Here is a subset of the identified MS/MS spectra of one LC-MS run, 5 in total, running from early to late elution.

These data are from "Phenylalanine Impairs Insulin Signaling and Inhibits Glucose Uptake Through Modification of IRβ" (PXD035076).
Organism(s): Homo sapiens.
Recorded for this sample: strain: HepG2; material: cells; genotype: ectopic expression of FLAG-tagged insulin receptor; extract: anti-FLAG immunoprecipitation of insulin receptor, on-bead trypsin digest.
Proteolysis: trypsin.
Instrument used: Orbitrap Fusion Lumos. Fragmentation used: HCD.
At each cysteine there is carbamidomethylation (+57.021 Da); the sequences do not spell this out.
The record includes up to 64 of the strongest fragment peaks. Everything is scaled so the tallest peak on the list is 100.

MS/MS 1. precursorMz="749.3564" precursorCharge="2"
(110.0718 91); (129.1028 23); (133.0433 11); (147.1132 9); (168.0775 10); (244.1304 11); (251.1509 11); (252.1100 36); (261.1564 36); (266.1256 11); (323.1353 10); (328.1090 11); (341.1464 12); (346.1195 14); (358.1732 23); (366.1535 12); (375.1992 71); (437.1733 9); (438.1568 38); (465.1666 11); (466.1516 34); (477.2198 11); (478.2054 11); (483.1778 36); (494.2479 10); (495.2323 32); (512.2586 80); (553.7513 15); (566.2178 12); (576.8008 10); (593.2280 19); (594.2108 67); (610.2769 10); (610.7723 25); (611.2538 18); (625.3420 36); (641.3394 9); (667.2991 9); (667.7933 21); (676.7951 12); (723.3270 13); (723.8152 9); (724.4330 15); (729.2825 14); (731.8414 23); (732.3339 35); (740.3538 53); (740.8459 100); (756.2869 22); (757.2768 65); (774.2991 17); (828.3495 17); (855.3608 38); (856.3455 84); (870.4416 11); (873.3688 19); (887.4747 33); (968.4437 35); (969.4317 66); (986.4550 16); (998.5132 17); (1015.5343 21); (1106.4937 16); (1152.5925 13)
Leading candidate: QGCHQYVIHNNK
Confidence: confident, 99%
Molecular formula: C63H96N22O19S
Monoisotopic mass: 1496.6943 Da
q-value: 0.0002
Labelled peaks:
(110.0718 91) <imm(H)>; (129.1028 23) <y1-H2O>; (133.0433 11) <imm(C(cam))>; (147.1132 9) <y1>; (168.0775 10) <b2-H2O>; (244.1304 11) <y2-NH3>; (251.1509 11) <internal-IH>; (252.1100 36) <internal-HN>; (261.1564 36) <y2>; (266.1256 11) <internal-HQ>; (323.1353 10) <none>; (328.1090 11) <b3-H2O>; (341.1464 12) <none>; (346.1195 14) <b3>; (358.1732 23) <y3-NH3>; (366.1535 12) <internal-HNN>; (375.1992 71) <y3>; (437.1733 9) <none>; (438.1568 38) <none>; (465.1666 11) <b4-H2O>; (466.1516 34) <b4-NH3>; (477.2198 11) <none>; (478.2054 11) <none>; (483.1778 36) <b4>; (494.2479 10) <y4-H2O>; (495.2323 32) <y4-NH3>; (512.2586 80) <y4>; (553.7513 15) <b9-NH3++>; (566.2178 12) <none>; (576.8008 10) <y9++>; (593.2280 19) <b5-H2O>; (594.2108 67) <b5-NH3>; (610.2769 10) <b10-H2O++>; (610.7723 25) <b10-NH3++>; (611.2538 18) <none>; (625.3420 36) <y5>; (641.3394 9) <none>; (667.2991 9) <b11-H2O++>; (667.7933 21) <b11-NH3++>; (676.7951 12) <none>; (723.3270 13) <none>; (723.8152 9) <none>; (724.4330 15) <none>; (729.2825 14) <none>; (731.8414 23) <none>; (732.3339 35) <none>; (740.3538 53) <p-H2O++>; (740.8459 100) <p-NH3++>; (756.2869 22) <b6-H2O>; (757.2768 65) <b6-NH3>; (774.2991 17) <b6>; (828.3495 17) <none>; (855.3608 38) <b7-H2O>; (856.3455 84) <b7-NH3>; (870.4416 11) <y7-NH3>; (873.3688 19) <b7>; (887.4747 33) <y7>; (968.4437 35) <b8-H2O>; (969.4317 66) <b8-NH3>; (986.4550 16) <b8>; (998.5132 17) <y8-NH3>; (1015.5343 21) <y8>; (1106.4937 16) <b9-NH3>; (1152.5925 13) <y9>

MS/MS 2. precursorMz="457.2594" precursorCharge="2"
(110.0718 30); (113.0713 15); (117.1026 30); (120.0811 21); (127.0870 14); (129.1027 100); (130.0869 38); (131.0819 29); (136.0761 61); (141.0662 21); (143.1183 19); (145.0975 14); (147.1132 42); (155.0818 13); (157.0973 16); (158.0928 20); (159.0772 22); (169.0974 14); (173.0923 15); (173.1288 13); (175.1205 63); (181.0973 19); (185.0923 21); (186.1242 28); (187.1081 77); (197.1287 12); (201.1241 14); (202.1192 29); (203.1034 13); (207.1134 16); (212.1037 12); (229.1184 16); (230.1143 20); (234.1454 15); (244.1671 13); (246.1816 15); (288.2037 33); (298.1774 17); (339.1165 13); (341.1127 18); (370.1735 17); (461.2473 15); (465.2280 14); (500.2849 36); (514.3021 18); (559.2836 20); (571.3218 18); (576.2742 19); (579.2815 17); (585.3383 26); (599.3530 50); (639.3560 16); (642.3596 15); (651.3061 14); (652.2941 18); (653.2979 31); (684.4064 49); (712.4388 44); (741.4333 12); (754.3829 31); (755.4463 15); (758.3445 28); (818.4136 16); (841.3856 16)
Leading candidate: ASLAADIPR
Confidence: confident, 98%
Molecular formula: C39H68N12O13
Monoisotopic mass: 912.5029 Da
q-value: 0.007
Labelled peaks:
(110.0718 30) <none>; (113.0713 15) <none>; (117.1026 30) <none>; (120.0811 21) <none>; (127.0870 14) <none>; (129.1027 100) <none>; (130.0869 38) <none>; (131.0819 29) <a2>; (136.0761 61) <none>; (141.0662 21) <b2-H2O>; (143.1183 19) <none>; (145.0975 14) <none>; (147.1132 42) <none>; (155.0818 13) <none>; (157.0973 16) <none>; (158.0928 20) <y1-NH3>; (159.0772 22) <b2>; (169.0974 14) <none>; (173.0923 15) <none>; (173.1288 13) <none>; (175.1205 63) <y1>; (181.0973 19) <none>; (185.0923 21) <none>; (186.1242 28) <none>; (187.1081 77) <none>; (197.1287 12) <none>; (201.1241 14) <none>; (202.1192 29) <none>; (203.1034 13) <none>; (207.1134 16) <none>; (212.1037 12) <none>; (229.1184 16) <none>; (230.1143 20) <none>; (234.1454 15) <none>; (244.1671 13) <a3>; (246.1816 15) <none>; (288.2037 33) <none>; (298.1774 17) <none>; (339.1165 13) <none>; (341.1127 18) <none>; (370.1735 17) <none>; (461.2473 15) <none>; (465.2280 14) <none>; (500.2849 36) <y4>; (514.3021 18) <none>; (559.2836 20) <none>; (571.3218 18) <y5>; (576.2742 19) <none>; (579.2815 17) <none>; (585.3383 26) <none>; (599.3530 50) <none>; (639.3560 16) <none>; (642.3596 15) <y6>; (651.3061 14) <none>; (652.2941 18) <none>; (653.2979 31) <none>; (684.4064 49) <none>; (712.4388 44) <none>; (741.4333 12) <none>; (754.3829 31) <none>; (755.4463 15) <y7>; (758.3445 28) <none>; (818.4136 16) <none>; (841.3856 16) <none>

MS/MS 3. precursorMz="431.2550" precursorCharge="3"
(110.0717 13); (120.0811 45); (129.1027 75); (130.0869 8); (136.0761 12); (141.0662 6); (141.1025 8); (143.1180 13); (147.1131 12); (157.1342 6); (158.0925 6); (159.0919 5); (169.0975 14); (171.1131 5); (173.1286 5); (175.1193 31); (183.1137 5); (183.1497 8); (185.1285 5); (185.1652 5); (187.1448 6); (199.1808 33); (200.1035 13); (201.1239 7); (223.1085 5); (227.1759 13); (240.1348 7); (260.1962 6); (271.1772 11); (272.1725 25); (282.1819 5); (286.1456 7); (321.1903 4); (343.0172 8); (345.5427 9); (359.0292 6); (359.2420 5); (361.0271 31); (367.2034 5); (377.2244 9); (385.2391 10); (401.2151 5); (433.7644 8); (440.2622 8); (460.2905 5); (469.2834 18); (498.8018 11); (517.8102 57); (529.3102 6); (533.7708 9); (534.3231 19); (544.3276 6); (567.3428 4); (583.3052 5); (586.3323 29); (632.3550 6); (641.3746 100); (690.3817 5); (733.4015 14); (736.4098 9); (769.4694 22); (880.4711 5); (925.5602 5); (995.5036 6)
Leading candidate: GTVPALPERPVR
Confidence: confident, 99%
Molecular formula: C57H98N18O16
Monoisotopic mass: 1290.7408 Da
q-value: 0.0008
Labelled peaks:
(110.0717 13) <none>; (120.0811 45) <none>; (129.1027 75) <none>; (130.0869 8) <none>; (136.0761 12) <none>; (141.0662 6) <b2-H2O>; (141.1025 8) <none>; (143.1180 13) <none>; (147.1131 12) <none>; (157.1342 6) <none>; (158.0925 6) <y1-NH3>; (159.0919 5) <none>; (169.0975 14) <none>; (171.1131 5) <none>; (173.1286 5) <none>; (175.1193 31) <y1>; (183.1137 5) <none>; (183.1497 8) <none>; (185.1285 5) <none>; (185.1652 5) <none>; (187.1448 6) <none>; (199.1808 33) <none>; (200.1035 13) <none>; (201.1239 7) <none>; (223.1085 5) <none>; (227.1759 13) <none>; (240.1348 7) <b3-H2O>; (260.1962 6) <none>; (271.1772 11) <none>; (272.1725 25) <none>; (282.1819 5) <none>; (286.1456 7) <none>; (321.1903 4) <none>; (343.0172 8) <none>; (345.5427 9) <y9+++>; (359.0292 6) <none>; (359.2420 5) <none>; (361.0271 31) <none>; (367.2034 5) <none>; (377.2244 9) <y6++>; (385.2391 10) <none>; (401.2151 5) <none>; (433.7644 8) <y7++>; (440.2622 8) <none>; (460.2905 5) <none>; (469.2834 18) <y8++>; (498.8018 11) <none>; (517.8102 57) <y9++>; (529.3102 6) <none>; (533.7708 9) <none>; (534.3231 19) <none>; (544.3276 6) <none>; (567.3428 4) <y10++>; (583.3052 5) <none>; (586.3323 29) <none>; (632.3550 6) <none>; (641.3746 100) <none>; (690.3817 5) <none>; (733.4015 14) <none>; (736.4098 9) <y6-NH3>; (769.4694 22) <none>; (880.4711 5) <none>; (925.5602 5) <none>; (995.5036 6) <none>

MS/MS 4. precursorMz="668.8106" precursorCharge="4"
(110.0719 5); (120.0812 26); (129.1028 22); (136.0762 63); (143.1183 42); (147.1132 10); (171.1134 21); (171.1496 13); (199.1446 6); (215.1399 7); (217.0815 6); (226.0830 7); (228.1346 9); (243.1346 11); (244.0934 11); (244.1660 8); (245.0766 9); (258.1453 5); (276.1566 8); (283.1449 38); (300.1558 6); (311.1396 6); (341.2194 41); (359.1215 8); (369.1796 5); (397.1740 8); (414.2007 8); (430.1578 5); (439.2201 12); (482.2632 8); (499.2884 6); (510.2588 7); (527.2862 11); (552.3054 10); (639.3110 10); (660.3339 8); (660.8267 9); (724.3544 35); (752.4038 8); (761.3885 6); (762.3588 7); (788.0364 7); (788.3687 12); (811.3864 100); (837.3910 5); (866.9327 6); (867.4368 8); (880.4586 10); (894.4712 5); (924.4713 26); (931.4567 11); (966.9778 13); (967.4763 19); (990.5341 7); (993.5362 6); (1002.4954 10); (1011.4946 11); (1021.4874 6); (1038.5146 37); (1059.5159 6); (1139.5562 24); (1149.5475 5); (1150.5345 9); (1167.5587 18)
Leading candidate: YFDENAAEDFEKHESVEYKPPK
Confidence: probable, 90%
Molecular formula: C121H170N28O41
Monoisotopic mass: 2671.2078 Da
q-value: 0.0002
Labelled peaks:
(110.0719 5) <imm(H)>; (120.0812 26) <imm(F)>; (129.1028 22) <y1-H2O>; (136.0762 63) <imm(Y)>; (143.1183 42) <none>; (147.1132 10) <y1>; (171.1134 21) <y3++>; (171.1496 13) <none>; (199.1446 6) <none>; (215.1399 7) <none>; (217.0815 6) <none>; (226.0830 7) <none>; (228.1346 9) <none>; (243.1346 11) <none>; (244.0934 11) <none>; (244.1660 8) <y2>; (245.0766 9) <none>; (258.1453 5) <none>; (276.1566 8) <none>; (283.1449 38) <a2>; (300.1558 6) <none>; (311.1396 6) <b2>; (341.2194 41) <y3>; (359.1215 8) <internal-DEN>; (369.1796 5) <none>; (397.1740 8) <none>; (414.2007 8) <none>; (430.1578 5) <internal-DENA>; (439.2201 12) <none>; (482.2632 8) <none>; (499.2884 6) <none>; (510.2588 7) <none>; (527.2862 11) <none>; (552.3054 10) <none>; (639.3110 10) <none>; (660.3339 8) <none>; (660.8267 9) <none>; (724.3544 35) <none>; (752.4038 8) <none>; (761.3885 6) <none>; (762.3588 7) <none>; (788.0364 7) <y20+++>; (788.3687 12) <y20+++ 13C>; (811.3864 100) <none>; (837.3910 5) <none>; (866.9327 6) <y14++>; (867.4368 8) <y14++ 13C>; (880.4586 10) <none>; (894.4712 5) <none>; (924.4713 26) <none>; (931.4567 11) <y15++>; (966.9778 13) <y16++>; (967.4763 19) <y16++ 13C>; (990.5341 7) <none>; (993.5362 6) <none>; (1002.4954 10) <y17++>; (1011.4946 11) <none>; (1021.4874 6) <none>; (1038.5146 37) <none>; (1059.5159 6) <y18++>; (1139.5562 24) <none>; (1149.5475 5) <none>; (1150.5345 9) <none>; (1167.5587 18) <none>
Probably mixed in: VVGAMQLYSVDR (2+), giving 199.1446 b2, 639.3110 y5, 880.4586 y7, 1011.4946 y8, 1139.5562 y10

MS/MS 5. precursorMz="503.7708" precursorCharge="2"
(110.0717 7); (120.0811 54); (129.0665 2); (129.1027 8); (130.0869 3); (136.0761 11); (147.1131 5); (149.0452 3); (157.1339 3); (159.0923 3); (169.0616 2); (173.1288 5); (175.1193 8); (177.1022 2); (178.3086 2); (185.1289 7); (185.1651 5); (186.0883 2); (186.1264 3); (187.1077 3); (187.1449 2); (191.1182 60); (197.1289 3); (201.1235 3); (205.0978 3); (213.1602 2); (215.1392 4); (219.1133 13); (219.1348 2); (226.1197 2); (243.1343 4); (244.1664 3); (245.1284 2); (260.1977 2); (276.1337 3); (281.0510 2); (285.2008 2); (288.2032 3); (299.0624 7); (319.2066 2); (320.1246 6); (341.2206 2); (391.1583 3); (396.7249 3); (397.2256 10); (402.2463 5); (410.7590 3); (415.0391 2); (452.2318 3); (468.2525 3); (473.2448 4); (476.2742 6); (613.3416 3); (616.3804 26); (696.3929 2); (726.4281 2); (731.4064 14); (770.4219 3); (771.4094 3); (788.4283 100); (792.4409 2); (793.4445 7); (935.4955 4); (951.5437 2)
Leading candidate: AFGDLTNLR
Confidence: confident, 99%
Molecular formula: C44H71N13O14
Monoisotopic mass: 1005.5243 Da
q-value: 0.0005
Labelled peaks:
(110.0717 7) <none>; (120.0811 54) <imm(F)>; (129.0665 2) <none>; (129.1027 8) <none>; (130.0869 3) <none>; (136.0761 11) <none>; (147.1131 5) <none>; (149.0452 3) <none>; (157.1339 3) <none>; (159.0923 3) <none>; (169.0616 2) <none>; (173.1288 5) <none>; (175.1193 8) <y1>; (177.1022 2) <internal-FG-CO>; (178.3086 2) <none>; (185.1289 7) <none>; (185.1651 5) <none>; (186.0883 2) <none>; (186.1264 3) <none>; (187.1077 3) <none>; (187.1449 2) <internal-LT-CO>; (191.1182 60) <a2>; (197.1289 3) <internal-LT-H2O>; (201.1235 3) <none>; (205.0978 3) <internal-FG>; (213.1602 2) <none>; (215.1392 4) <internal-LT>; (219.1133 13) <b2>; (219.1348 2) <none>; (226.1197 2) <none>; (243.1343 4) <none>; (244.1664 3) <none>; (245.1284 2) <none>; (260.1977 2) <none>; (276.1337 3) <b3>; (281.0510 2) <none>; (285.2008 2) <none>; (288.2032 3) <y2>; (299.0624 7) <none>; (319.2066 2) <none>; (320.1246 6) <internal-FGD>; (341.2206 2) <none>; (391.1583 3) <b4>; (396.7249 3) <none>; (397.2256 10) <none>; (402.2463 5) <y3>; (410.7590 3) <none>; (415.0391 2) <none>; (452.2318 3) <none>; (468.2525 3) <y8++>; (473.2448 4) <none>; (476.2742 6) <none>; (613.3416 3) <none>; (616.3804 26) <y5>; (696.3929 2) <none>; (726.4281 2) <none>; (731.4064 14) <y6>; (770.4219 3) <y7-H2O>; (771.4094 3) <none>; (788.4283 100) <y7>; (792.4409 2) <none>; (793.4445 7) <none>; (935.4955 4) <y8>; (951.5437 2) <none>